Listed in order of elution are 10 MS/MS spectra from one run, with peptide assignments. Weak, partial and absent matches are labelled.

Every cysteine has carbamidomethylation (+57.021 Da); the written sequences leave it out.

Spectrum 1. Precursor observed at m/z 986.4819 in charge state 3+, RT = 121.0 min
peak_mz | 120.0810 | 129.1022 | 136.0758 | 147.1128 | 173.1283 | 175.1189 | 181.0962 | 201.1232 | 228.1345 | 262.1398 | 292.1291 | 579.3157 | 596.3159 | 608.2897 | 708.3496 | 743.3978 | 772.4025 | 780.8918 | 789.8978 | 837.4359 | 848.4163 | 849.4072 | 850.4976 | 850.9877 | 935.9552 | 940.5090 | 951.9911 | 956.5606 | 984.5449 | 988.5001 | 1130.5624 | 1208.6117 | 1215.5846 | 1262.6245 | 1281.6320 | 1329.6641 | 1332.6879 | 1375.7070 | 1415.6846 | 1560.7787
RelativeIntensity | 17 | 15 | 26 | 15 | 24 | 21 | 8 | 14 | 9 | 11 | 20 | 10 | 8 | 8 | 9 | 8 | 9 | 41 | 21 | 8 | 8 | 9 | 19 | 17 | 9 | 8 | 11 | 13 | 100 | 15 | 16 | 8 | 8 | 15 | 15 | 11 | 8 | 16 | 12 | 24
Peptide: YQM[+15.9949]TGVEEVTQIPQEEHAANGPELLR with an M+2 precursor
Probability correct: 90%
Other candidates: none
Theoretical neutral mass: 2954.4080 Da | Intensity explained: 27% | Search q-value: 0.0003
Fragment annotation: 175.12 (y1); 1560.78 (y14); 780.89 (y14++); 837.44 (y15++); 951.99 (y17++); 1130.56 (y20++); 1208.61 (y22++); 292.13 (b2); 136.08 (imm. Y)

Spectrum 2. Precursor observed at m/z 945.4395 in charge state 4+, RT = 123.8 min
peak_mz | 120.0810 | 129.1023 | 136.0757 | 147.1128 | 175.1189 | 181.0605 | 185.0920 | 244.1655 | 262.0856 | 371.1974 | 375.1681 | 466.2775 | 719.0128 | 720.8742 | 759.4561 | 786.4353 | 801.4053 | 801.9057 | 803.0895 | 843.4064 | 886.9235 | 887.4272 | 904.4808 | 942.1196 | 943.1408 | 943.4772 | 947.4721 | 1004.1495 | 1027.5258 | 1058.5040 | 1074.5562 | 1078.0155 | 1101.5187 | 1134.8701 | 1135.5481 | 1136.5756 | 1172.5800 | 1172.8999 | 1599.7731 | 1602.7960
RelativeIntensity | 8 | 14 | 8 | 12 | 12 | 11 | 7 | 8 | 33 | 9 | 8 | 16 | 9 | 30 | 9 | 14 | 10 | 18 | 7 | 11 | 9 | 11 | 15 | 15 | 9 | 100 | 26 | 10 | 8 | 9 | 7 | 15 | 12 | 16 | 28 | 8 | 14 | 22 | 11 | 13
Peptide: NM[+15.9949]ITQYWPDRETAPGDISPYTIPEEDRHCIR with an M+2 precursor
Probability correct: 65%
Other candidates: NM[+15.9949]ITQ[+0.9840]YWPDRETAPGDISPYTIPEEDRHCIR with an M+1 precursor (20%)
Either deamidation, or the instrument picked a heavier isotope.
Fragment annotation, assuming the first: 175.12 (y1); 371.20 (y5++); 843.41 (y13++); 886.92 (y14++); 943.48 (y15++); 1078.02 (y18++); 719.01 (y18+++); 942.12 (y24+++); 1004.15 (y25+++); 1058.50 (y26+++); 1134.87 (y28+++); 1172.58 (y29+++); 262.09 (b2); 375.17 (b3); 185.09 (int(SP)); 136.08 (imm. Y); 887.43 (y14++ isotope)

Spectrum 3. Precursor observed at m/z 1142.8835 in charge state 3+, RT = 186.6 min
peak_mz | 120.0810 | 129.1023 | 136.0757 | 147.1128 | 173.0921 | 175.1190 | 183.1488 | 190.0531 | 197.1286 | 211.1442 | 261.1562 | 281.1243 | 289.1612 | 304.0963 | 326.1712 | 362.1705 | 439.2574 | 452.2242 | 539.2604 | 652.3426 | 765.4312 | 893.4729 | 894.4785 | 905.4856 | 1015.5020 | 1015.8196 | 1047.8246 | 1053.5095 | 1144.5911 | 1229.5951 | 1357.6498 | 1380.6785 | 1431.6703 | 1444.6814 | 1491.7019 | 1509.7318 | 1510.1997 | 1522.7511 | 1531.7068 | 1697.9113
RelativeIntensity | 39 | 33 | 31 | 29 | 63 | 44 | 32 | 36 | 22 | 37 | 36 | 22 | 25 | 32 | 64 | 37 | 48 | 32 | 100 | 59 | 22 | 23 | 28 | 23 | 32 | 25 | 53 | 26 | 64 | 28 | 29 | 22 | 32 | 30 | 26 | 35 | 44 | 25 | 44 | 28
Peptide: no reliable match

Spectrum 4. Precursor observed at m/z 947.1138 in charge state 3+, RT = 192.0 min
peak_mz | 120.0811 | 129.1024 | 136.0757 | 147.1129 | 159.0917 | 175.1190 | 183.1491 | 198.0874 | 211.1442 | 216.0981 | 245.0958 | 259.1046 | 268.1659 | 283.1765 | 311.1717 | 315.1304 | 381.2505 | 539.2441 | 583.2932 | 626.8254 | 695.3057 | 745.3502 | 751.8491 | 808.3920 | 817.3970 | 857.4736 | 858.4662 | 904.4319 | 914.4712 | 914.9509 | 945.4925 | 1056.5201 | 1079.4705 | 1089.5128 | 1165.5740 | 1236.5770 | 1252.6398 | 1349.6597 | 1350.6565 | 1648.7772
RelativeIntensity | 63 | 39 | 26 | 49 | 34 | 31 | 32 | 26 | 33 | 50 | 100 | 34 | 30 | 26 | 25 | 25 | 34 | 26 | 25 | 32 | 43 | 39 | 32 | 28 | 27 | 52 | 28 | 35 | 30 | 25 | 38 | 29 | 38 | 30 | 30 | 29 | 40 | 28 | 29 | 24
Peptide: ELENAEFIPM[+15.9949]PDSPSPLSAAFSESEK with an M+1 precursor
Probability correct: 35%
Other candidates: none
Fragment annotation: 147.11 (y1); 1165.57 (y11); 583.29 (y11++); 1349.66 (y13); 1648.78 (y16); 129.10 (y1-H2O); 539.24 (b5-H2O); 120.08 (imm. F); 1350.66 (y13 isotope)

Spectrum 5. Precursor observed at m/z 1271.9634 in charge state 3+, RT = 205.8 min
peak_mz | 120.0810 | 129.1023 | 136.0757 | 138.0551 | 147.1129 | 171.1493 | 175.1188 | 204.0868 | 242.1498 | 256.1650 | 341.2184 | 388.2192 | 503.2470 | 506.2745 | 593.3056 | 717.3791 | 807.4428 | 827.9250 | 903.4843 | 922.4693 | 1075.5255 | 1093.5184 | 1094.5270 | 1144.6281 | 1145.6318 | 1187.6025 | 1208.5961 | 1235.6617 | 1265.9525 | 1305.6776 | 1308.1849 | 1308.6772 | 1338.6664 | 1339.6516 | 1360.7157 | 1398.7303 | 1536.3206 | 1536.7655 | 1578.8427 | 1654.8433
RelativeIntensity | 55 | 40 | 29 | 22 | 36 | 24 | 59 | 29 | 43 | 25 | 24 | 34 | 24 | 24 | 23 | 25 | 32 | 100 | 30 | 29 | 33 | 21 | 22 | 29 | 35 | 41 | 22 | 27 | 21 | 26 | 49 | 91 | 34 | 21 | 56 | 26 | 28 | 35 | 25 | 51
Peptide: VVGYAFDQVDDHLQTPYHETVYSLLDTLSPAYR with an M+1 precursor
Probability correct: 85%
Other candidates: none
Theoretical neutral mass: 3811.8370 Da | Intensity explained: 28% | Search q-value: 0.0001
Fragment annotation: 175.12 (y1); 506.27 (y4); 593.31 (y5); 807.44 (y7); 922.47 (y8); 1235.66 (y11); 1398.73 (y12); 256.17 (b3); 1094.53 (b10); 171.15 (a2); 1265.95 (precursor-NH3+++); 120.08 (imm. F); 136.08 (imm. Y)

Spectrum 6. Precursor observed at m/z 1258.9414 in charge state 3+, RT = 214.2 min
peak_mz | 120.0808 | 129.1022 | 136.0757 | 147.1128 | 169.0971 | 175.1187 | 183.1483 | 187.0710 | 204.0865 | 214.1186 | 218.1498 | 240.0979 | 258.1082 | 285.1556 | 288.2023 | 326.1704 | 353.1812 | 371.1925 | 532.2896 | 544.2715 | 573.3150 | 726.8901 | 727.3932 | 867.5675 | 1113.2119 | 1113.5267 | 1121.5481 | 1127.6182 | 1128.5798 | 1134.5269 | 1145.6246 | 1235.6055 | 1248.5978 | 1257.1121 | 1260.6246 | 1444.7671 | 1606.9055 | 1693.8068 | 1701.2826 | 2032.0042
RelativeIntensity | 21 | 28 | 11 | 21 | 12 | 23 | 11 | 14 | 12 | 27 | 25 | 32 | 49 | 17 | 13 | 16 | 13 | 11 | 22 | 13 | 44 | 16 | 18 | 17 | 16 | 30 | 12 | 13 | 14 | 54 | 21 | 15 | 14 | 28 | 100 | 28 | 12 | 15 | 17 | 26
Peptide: EQLPPM[+15.9949]SEDFLLDALSEDFSGPQNASSLKFEDAK with an M+3 precursor
Probability correct: 55%
Other candidates: none
Fragment annotation: 147.11 (y1); 218.15 (y2); 1701.28 (y31++); 1134.53 (y31+++); 258.11 (b2); 371.19 (b3); 129.10 (y1-H2O); 240.10 (b2-H2O); 353.18 (b3-H2O); 120.08 (imm. F)

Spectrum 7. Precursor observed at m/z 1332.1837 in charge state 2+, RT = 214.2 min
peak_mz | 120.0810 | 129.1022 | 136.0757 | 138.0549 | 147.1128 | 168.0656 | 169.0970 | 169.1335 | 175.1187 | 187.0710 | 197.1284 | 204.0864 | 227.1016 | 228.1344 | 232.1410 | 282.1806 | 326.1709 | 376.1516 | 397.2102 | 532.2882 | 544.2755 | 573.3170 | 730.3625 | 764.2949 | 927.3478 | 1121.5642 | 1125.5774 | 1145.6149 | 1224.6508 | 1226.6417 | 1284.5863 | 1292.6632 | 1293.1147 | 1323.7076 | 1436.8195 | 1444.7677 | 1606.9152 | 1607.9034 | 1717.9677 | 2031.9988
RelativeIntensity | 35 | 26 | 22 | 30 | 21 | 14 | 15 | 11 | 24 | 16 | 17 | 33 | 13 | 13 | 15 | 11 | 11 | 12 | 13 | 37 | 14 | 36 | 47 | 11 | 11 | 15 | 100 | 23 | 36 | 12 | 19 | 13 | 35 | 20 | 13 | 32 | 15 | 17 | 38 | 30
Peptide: YELCDTYPALLVVPANIPDEELK with an M+1 precursor
Probability correct: 90%
Other candidates: none
Theoretical neutral mass: 2661.3248 Da | Intensity explained: 40% | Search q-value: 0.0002
Fragment annotation: 147.11 (y1); 730.36 (y6); 1125.58 (y10); 1224.65 (y11); 1323.71 (y12); 1436.82 (y13); 1717.97 (y16); 129.10 (y1-H2O); 764.29 (b6-H2O); 927.35 (b7-H2O); 282.18 (int(PAL)); 326.17 (int(IPD)); 136.08 (imm. Y)

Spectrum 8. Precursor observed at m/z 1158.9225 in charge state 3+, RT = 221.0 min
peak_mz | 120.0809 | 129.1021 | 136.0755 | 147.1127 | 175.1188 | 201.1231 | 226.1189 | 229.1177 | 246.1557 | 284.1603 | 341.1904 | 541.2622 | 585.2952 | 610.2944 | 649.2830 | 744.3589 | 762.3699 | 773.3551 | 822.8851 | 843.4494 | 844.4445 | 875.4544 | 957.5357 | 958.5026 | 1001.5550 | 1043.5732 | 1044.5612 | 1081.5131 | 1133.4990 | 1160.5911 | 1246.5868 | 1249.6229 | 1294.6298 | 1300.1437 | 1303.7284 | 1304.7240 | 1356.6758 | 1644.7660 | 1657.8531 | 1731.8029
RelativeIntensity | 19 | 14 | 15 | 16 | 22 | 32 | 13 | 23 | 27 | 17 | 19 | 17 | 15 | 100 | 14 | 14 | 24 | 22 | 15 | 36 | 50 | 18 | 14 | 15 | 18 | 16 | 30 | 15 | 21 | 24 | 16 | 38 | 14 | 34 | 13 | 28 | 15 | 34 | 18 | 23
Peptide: VTTAM[+15.9949]ELITPISAGDLLSPDSVLSCLYPGDHGK with an M+1 precursor
Probability correct: 90%
Other candidates: none
Theoretical neutral mass: 3472.7106 Da | Intensity explained: 60% | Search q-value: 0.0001
Fragment annotation: 147.11 (y1); 341.19 (y3); 610.29 (y6); 773.36 (y7); 1133.50 (y10); 1246.59 (y11); 1644.77 (y15); 822.89 (y15++); 1731.80 (y16); 1249.62 (y24++); 1300.14 (y25++); 1356.68 (y26++); 201.12 (b2); 649.28 (b6); 762.37 (b7); 875.45 (b8); 129.10 (y1-H2O); 284.16 (b3-H2O); 744.36 (b7-H2O); 958.50 (b9-H2O); 229.12 (int(DL)); 541.26 (int(PISAGD)); 136.08 (imm. Y)

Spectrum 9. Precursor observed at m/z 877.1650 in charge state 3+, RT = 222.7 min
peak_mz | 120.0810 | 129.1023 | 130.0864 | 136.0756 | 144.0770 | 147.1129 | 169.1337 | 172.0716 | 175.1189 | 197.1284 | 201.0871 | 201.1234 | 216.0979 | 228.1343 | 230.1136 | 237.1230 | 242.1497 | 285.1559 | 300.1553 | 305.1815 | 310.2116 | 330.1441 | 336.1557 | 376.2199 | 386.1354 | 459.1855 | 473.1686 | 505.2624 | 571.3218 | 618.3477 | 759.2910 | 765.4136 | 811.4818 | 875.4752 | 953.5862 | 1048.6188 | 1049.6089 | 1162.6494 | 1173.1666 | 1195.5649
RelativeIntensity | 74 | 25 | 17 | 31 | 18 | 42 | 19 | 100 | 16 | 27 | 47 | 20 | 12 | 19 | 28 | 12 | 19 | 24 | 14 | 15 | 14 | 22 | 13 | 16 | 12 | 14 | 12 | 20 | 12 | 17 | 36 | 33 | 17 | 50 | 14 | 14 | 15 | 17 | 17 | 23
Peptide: [+43.0058]-QIPVLQTNNGPSLTGLTTIAAHLVK
Probability correct: 35%
Other candidates: none
Fragment annotation: 147.11 (y1); 953.59 (y9); 1173.17 (y23++); 172.07 (b1); 285.16 (b2); 129.10 (y1-H2O); 130.09 (y1-NH3); 144.08 (a1); 310.21 (int(IPV))

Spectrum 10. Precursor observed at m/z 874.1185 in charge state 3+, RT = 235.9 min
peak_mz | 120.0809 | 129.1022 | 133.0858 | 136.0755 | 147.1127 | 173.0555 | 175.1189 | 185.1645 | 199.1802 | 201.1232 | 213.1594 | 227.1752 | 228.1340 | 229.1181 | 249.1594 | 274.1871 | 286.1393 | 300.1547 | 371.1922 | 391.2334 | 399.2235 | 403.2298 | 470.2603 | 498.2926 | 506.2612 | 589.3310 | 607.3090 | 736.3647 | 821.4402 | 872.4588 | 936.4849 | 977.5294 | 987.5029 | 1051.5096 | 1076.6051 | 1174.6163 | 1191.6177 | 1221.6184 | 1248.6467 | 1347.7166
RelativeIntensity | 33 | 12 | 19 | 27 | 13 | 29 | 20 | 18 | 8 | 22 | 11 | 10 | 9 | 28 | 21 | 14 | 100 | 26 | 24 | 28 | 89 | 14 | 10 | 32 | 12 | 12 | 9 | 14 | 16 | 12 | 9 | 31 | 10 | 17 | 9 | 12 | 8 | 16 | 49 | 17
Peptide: DLAAVNLDSSLADLGLDSLM[+15.9949]SVEVR with an M+1 precursor
Probability correct: 95%
Other candidates: none
Theoretical neutral mass: 2618.3109 Da | Intensity explained: 48% | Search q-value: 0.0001
Fragment annotation: 175.12 (y1); 274.19 (y2); 403.23 (y3); 589.33 (y5); 736.36 (y6); 936.48 (y8); 1051.51 (y9); 1221.62 (y11); 229.12 (b2); 300.15 (b3); 371.19 (b4); 470.26 (b5); 201.12 (a2); 286.14 (int(DLG)); 399.22 (int(DLGL))

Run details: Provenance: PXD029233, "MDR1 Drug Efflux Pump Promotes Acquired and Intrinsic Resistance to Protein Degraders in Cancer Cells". Organism: Homo sapiens. Peptides were produced with trypsin as the protease. Acquired with HCD fragmentation.